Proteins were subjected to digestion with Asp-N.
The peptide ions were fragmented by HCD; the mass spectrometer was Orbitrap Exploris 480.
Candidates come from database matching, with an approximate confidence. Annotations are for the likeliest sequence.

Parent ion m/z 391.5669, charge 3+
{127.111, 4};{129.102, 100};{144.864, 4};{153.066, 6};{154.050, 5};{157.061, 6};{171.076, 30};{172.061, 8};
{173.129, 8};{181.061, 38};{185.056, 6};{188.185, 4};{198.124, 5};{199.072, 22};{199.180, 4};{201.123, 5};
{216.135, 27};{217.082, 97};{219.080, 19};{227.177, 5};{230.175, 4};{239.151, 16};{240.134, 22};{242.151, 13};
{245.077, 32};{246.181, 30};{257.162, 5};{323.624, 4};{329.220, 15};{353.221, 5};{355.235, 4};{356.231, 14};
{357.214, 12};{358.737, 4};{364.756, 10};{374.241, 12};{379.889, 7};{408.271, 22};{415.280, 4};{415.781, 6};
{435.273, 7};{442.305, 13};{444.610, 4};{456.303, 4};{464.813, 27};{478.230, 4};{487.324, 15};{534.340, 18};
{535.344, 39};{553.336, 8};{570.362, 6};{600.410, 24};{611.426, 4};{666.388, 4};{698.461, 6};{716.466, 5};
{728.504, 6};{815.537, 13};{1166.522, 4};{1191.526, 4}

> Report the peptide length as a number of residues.
A total of 10 residues.

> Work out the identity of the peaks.
217.082: a2, 245.077: b2, 246.181: y2, 329.220: int LSK, 355.235: int IIQ, 356.231: y3-H2O, 357.214: y3-NH3, 364.756: y6 2+, 374.241: y3, 408.271: y7 2+, 442.305: int LSKI, 456.303: y8-NH3 2+, 464.813: y8 2+, 487.324: y4, 600.410: y5, 728.504: y6, 815.537: y7

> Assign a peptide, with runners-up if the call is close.
DELSKIIQKV
Probability: 0.99
Also possible: none

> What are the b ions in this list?
b2.

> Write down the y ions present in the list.
y2, y3, y4, y5, y6, y7 and y8.